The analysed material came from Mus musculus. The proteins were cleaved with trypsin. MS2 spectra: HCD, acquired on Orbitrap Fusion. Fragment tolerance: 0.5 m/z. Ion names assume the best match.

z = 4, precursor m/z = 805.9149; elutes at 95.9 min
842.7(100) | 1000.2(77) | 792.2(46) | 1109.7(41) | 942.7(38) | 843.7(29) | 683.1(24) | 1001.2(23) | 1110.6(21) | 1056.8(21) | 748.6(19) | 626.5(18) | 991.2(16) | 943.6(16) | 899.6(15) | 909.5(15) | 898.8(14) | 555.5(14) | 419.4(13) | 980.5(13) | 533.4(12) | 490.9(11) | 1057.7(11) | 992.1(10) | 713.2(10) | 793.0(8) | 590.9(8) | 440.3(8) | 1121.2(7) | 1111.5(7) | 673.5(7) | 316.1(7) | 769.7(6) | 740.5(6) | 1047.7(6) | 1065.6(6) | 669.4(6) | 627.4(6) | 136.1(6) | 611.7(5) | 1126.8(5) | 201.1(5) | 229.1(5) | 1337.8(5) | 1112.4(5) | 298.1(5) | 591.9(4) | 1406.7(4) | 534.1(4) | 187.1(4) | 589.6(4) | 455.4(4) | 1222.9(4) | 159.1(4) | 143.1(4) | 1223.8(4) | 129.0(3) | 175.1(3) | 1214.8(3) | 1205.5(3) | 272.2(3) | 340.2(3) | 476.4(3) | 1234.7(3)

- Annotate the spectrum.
  143.1: a2, 175.1: y1, 272.2: y2, 419.4: y8++, 440.3: b4, 455.4: b9++, 490.9: b10++, 533.4: y10++, 555.5: b11++, 590.9: y11++, 626.5: y12++, 669.4: b13++, 683.1: y13++, 713.2: b14++, 748.6: y14++, 769.7: b15++, 792.2: y15++, 842.7: y16++, 898.8: y17++, 909.5: b9, 942.7: y18++, 980.5: b10, 991.2: y19-H2O++, 1000.2: y19++, 1056.8: y20++, 1065.6: y10, 1109.7: b11, 1110.6: b11 13C, 1121.2: y21++, 1222.9: b12, 1337.8: b13, 1406.7: b14-H2O

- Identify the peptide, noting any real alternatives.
  GIIRPGSLDAEIDSLTSMLADLDGGRSHAPR [almost certain, 99%]

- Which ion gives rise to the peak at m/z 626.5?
  m/z 626.5 is identified as y12++, representing the last 12 residues (ADLDGGRSHAPR), charge 2+.